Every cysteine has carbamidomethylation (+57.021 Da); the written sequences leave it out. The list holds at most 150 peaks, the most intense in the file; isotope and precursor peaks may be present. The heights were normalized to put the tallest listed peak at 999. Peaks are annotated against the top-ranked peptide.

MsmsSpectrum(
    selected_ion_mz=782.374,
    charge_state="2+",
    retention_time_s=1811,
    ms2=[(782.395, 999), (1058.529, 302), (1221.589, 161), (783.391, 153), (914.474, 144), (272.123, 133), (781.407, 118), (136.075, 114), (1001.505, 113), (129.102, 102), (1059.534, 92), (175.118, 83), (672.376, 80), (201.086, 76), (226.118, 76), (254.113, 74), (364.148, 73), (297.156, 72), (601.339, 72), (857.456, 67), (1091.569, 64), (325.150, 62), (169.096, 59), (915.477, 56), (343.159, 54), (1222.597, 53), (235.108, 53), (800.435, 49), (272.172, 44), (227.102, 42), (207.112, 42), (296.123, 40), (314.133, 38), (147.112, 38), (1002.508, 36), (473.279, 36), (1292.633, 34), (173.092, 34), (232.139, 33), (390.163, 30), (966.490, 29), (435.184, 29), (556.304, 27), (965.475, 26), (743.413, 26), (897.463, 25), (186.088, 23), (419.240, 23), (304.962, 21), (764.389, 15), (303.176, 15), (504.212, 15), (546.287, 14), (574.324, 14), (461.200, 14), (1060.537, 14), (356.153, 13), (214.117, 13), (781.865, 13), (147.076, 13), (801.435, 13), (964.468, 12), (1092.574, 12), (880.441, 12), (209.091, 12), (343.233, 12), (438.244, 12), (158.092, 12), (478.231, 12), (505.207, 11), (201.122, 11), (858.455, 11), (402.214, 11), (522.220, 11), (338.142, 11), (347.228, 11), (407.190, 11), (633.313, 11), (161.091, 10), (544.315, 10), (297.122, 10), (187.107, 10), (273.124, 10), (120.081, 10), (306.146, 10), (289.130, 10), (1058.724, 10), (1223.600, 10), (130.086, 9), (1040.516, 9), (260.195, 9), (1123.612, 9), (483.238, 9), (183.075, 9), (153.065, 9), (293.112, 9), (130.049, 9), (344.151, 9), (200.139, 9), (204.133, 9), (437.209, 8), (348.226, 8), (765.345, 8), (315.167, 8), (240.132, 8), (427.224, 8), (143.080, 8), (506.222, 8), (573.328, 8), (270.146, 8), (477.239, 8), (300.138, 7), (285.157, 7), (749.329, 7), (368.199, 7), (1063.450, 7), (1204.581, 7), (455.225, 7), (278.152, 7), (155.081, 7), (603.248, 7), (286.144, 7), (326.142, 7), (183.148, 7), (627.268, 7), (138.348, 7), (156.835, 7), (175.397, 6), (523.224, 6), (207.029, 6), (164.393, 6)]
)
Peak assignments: 175.12 (y1) | 232.14 (y2) | 303.18 (y3) | 473.28 (y5) | 544.32 (y6) | 601.34 (y7) | 672.38 (y8) | 743.41 (y9) | 800.44 (y10) | 857.46 (y11) | 914.47 (y12) | 1001.51 (y13) | 1058.53 (y14) | 1221.59 (y15) | 1292.63 (y16) | 201.09 (b2) | 272.12 (b3) | 343.16 (b4) | 506.22 (b5) | 158.09 (y1-NH3) | 1040.52 (y14-H2O) | 183.08 (b2-H2O) | 254.11 (b3-H2O) | 325.15 (b4-H2O) | 173.09 (a2) | 143.08 (int AA) | 186.09 (int GGA) | 207.11 (int AY-CO) | 214.12 (int AAA) | 235.11 (int AY) | 136.08 (immonium Y) | 273.12 (b3+i) | 801.44 (y10+i) | 858.46 (y11+i) | 915.48 (y12+i) | 1002.51 (y13+i) | 1059.53 (y14+i) | 1060.54 (y14+2i) | 1222.60 (y15+i) | 1223.60 (y15+2i)
Leading candidate: EAAAYGSGGGAAGAGLAGR (0.99)
Molecular formula: C64H102N22O24; Calculated monoisotopic mass: 1562.7437 Da; Matched intensity: 45%; Bonds covered: 16 of 18; Protein's organism: Mus musculus

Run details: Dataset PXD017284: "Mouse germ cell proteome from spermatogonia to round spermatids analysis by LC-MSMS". The origin of the sample is Mus musculus. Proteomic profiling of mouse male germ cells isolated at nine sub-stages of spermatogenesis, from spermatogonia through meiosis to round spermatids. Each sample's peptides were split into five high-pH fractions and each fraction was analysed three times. Recorded for this sample: material: male germ cells; fraction: fraction 1. Protein cleavage by trypsin. Run on Q Exactive HF, fragmented with HCD.